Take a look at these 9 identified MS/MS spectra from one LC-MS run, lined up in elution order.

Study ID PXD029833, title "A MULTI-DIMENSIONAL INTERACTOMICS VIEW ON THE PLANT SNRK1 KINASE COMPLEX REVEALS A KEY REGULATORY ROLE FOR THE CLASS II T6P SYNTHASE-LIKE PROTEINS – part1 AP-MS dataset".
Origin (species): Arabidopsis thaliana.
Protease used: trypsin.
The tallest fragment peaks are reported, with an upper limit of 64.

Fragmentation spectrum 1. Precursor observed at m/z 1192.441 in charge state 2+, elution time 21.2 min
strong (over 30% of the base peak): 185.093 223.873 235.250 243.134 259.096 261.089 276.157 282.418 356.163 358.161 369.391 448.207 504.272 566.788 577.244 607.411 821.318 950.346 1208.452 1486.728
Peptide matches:
#1 EMLEDNEGEEEEEDEEGDEK [0.90]
Matched peaks: {"276.157": "y2+", "448.207": "y4+", "577.244": "y5+", "821.318": "y7+", "950.346": "y8+", "1208.452": "y10+", "261.089": "b2+", "356.163": "b3-H2O+", "243.134": "int LE", "358.161": "int LED"}

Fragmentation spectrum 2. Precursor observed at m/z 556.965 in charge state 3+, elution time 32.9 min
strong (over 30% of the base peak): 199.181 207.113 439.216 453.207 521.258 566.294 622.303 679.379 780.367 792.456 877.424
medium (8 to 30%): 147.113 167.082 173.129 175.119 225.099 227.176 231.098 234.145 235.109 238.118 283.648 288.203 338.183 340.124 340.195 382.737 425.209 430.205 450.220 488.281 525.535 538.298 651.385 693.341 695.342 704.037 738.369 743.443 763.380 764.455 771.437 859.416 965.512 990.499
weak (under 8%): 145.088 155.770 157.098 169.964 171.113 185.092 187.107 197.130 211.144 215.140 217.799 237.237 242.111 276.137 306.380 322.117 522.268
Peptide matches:
#1 LLDSHLIPSATASESK [0.99]
Matched peaks: {"147.113": "y1+", "234.145": "y2+", "450.220": "y4+", "521.258": "y5+", "622.303": "y6+", "693.341": "y7+", "780.367": "y8+", "877.424": "y9+", "439.216": "y9++", "990.499": "y10+", "227.176": "b2+", "566.294": "b5+", "283.648": "b5++", "679.379": "b6+", "340.195": "b6++", "792.456": "b7+", "859.416": "y9-H2O+", "430.205": "y9-H2O++", "199.181": "a2+", "538.298": "a5+", "651.385": "a6+", "157.098": "int PS-CO", "167.082": "int PS-H2O", "185.092": "int PS", "211.144": "int IP", "225.099": "int SH", "322.117": "int DSH-H2O", "338.183": "int SHL", "340.124": "int DSH", "453.207": "int LDSH"}

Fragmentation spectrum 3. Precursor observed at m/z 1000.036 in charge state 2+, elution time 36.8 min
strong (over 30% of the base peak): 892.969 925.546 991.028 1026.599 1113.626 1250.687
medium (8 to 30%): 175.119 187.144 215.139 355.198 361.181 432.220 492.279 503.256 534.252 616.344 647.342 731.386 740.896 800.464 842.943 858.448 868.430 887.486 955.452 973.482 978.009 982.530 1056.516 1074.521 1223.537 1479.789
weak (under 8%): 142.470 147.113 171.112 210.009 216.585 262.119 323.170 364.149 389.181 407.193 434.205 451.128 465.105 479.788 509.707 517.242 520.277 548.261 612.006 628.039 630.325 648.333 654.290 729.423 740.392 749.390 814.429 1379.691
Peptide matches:
#1 TITGFQTHSTPVLLAAGER [0.99]
Matched peaks: {"175.119": "y1+", "361.181": "y3+", "432.220": "y4+", "503.256": "y5+", "616.344": "y6+", "729.423": "y7+", "925.546": "y9+", "1026.599": "y10+", "1113.626": "y11+", "1250.687": "y12+", "1479.789": "y14+", "740.392": "y14++", "892.969": "y17++", "215.139": "b2+", "520.277": "b5+", "648.333": "b6+", "749.390": "b7+", "973.482": "b9+", "1074.521": "b10+", "355.198": "b4-H2O+", "630.325": "b6-H2O+", "868.430": "b8-H2O+", "1056.516": "b10-H2O+", "187.144": "a2+", "492.279": "a5+", "991.028": "precursor-H2O++", "434.205": "int TGFQ", "740.896": "y14++ isotope"}

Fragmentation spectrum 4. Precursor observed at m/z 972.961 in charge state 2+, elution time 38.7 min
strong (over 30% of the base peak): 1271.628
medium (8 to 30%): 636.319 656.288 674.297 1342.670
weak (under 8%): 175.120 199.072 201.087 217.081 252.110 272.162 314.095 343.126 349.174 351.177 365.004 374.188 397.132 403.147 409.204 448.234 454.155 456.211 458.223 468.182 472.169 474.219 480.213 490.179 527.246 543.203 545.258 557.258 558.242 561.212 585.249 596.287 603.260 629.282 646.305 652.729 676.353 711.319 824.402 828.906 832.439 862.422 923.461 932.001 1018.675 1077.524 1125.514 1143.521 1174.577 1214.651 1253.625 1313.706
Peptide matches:
#1 ESDTGLAPPSQWDLVSDK [0.99]
Matched peaks: {"349.174": "y3+", "448.234": "y4+", "676.353": "y6+", "862.422": "y7+", "1077.524": "y9+", "1174.577": "y10+", "1271.628": "y11+", "636.319": "y11++", "1342.670": "y12+", "217.081": "b2+", "490.179": "b5+", "603.260": "b6+", "674.297": "b7+", "1253.625": "y11-H2O+", "199.072": "b2-H2O+", "314.095": "b3-H2O+", "472.169": "b5-H2O+", "585.249": "b6-H2O+", "656.288": "b7-H2O+", "646.305": "a7+", "272.162": "int TGL", "596.287": "int PPSQW"}

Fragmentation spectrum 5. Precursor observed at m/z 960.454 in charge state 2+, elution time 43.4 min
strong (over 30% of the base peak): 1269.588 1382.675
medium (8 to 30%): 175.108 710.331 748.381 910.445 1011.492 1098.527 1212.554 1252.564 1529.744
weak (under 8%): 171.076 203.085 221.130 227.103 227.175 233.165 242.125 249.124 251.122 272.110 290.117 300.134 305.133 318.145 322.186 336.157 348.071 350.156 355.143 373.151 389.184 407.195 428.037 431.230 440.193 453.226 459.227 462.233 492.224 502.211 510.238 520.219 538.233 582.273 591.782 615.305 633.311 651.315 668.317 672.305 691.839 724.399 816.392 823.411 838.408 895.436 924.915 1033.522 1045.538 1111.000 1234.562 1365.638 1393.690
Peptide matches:
#1 MASTFIGNSTSIQEMFR [0.99]
Matched peaks: {"322.186": "y2+", "453.226": "y3+", "582.273": "y4+", "710.331": "y5+", "823.411": "y6+", "910.445": "y7+", "1011.492": "y8+", "1098.527": "y9+", "1212.554": "y10+", "1269.588": "y11+", "1382.675": "y12+", "691.839": "y12++", "1529.744": "y13+", "203.085": "b2+", "290.117": "b3+", "538.233": "b5+", "651.315": "b6+", "1252.564": "y11-NH3+", "1365.638": "y12-NH3+", "272.110": "b3-H2O+", "373.151": "b4-H2O+", "520.219": "b5-H2O+", "633.311": "b6-H2O+", "510.238": "a5+", "221.130": "int TF-CO", "249.124": "int TF", "318.145": "int STF-H2O", "336.157": "int STF", "407.195": "int ASTF"}

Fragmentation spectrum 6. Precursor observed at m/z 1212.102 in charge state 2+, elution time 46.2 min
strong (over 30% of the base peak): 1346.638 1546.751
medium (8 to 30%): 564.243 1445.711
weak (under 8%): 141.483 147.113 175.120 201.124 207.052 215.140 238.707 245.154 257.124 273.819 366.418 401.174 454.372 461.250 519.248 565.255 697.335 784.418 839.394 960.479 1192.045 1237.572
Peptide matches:
#1 GSQQYISLTVPELTQQMWDAK [0.90]
Matched peaks: {"147.113": "y1+", "519.248": "y4+", "1346.638": "y11+", "1445.711": "y12+", "1546.751": "y13+", "401.174": "b4+", "564.243": "b5+", "201.124": "y2-NH3+", "960.479": "b9-H2O+", "215.140": "int LT", "257.124": "int QQ"}

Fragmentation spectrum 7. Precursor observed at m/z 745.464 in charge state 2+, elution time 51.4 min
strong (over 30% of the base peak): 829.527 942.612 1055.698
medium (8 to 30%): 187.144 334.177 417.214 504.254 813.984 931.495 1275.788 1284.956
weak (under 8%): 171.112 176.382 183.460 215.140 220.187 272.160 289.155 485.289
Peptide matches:
#1 TLGYLIPAFILLR [0.90]
Matched peaks: {"829.527": "y7+", "942.612": "y8+", "1055.698": "y9+", "1275.788": "y11+", "215.140": "b2+", "272.160": "b3+", "417.214": "b4-H2O+", "187.144": "a2+", "171.112": "int LG", "334.177": "int LGY"}

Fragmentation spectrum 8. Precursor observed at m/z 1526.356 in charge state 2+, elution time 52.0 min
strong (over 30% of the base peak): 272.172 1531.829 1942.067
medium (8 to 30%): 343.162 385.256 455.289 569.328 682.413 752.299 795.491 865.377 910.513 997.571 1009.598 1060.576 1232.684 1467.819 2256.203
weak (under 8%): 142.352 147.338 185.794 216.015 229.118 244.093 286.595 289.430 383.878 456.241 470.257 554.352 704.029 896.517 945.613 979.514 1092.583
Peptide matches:
#1 VQDLLLLDVTPLSLGLETAGGVM[+15.9949]TTLIPR [0.90]
Matched peaks: {"272.172": "y2+", "385.256": "y3+", "1060.576": "y10+", "1232.684": "y12+", "1531.829": "y15+", "1942.067": "y19+", "343.162": "b3+", "456.241": "b4+", "569.328": "b5+", "682.413": "b6+", "795.491": "b7+", "910.513": "b8+", "1009.598": "b9+", "1467.819": "y28-H2O++", "229.118": "int DL", "244.093": "int QD", "455.289": "int DLLL"}

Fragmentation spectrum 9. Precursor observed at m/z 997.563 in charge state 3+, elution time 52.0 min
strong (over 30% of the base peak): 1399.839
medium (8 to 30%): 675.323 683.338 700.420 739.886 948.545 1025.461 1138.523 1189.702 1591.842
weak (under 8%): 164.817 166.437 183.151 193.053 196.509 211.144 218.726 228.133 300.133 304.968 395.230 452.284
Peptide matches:
#1 IHSENTGNTAILNLLPLLQGNVGLIFTK [0.90]
Matched peaks: {"395.230": "y3+", "948.545": "y9+", "1189.702": "y11+", "1399.839": "y13+", "700.420": "y13++", "1025.461": "b10+", "683.338": "b13++", "739.886": "b14++", "1591.842": "b15+", "183.151": "int LP-CO", "211.144": "int LP", "228.133": "int LN", "300.133": "int QGN", "452.284": "int PLLQ"}